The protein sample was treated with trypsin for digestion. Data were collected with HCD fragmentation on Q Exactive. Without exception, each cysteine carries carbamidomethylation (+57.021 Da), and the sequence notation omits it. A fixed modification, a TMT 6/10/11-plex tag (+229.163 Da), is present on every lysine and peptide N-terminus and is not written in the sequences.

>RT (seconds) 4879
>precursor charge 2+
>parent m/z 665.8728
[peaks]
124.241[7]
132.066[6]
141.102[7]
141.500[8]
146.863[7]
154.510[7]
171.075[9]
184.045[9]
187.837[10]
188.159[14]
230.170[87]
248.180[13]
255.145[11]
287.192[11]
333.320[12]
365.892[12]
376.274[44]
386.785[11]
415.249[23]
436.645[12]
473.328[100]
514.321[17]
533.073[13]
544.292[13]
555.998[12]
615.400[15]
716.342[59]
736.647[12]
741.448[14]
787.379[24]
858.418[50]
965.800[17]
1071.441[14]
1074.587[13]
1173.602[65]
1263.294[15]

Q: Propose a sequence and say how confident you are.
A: GQEGDAAPK
Match probability: 0.99

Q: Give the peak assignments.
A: 230.17 [cleaved tag]; 287.19 [b1]; 376.27 [y1]; 415.25 [b2]; 473.33 [y2]; 544.29 [b3]; 615.40 [y4]; 716.34 [b5]; 787.38 [b6]; 858.42 [b7]